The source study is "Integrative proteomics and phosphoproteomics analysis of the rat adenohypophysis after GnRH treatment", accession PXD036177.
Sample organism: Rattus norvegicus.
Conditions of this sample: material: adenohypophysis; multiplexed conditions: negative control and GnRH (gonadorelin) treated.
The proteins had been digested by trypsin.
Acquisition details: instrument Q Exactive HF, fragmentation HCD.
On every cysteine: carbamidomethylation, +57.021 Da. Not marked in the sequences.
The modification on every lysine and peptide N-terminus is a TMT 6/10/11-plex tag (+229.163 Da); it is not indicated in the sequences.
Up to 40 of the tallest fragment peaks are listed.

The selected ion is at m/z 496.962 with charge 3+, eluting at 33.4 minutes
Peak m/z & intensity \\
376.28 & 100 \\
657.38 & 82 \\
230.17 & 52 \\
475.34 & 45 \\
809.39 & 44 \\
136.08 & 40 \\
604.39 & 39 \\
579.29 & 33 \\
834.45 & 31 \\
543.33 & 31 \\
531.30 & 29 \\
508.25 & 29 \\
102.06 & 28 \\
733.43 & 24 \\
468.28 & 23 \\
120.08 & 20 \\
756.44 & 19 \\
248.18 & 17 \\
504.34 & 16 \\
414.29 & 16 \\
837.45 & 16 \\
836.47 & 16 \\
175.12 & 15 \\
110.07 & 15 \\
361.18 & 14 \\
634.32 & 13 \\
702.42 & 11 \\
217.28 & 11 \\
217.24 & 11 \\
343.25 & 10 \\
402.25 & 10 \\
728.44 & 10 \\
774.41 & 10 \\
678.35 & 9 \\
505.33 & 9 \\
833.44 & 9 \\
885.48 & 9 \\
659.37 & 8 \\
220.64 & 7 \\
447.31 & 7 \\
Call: IAENVEEVK (confident, 99%)
Explained intensity: 48%; Taxon: Rattus norvegicus; Neutral mass: 1487.864 Da
Ions assigned: 376.28 (y1) | 475.34 (y2) | 604.39 (y3) | 733.43 (y4) | 343.25 (b1) | 414.29 (b2) | 543.33 (b3) | 657.38 (b4) | 756.44 (b5) | 102.06 (imm. E) | 230.17 (cleaved tag)
Further peaks fit a co-eluting peptide: TAEYDVAFGER [z=3] - 175.12 (y1) | 361.18 (y3) | 402.25 (b2) | 508.25 (y4) | 531.30 (b3) | 579.29 (y5) | 809.39 (b5)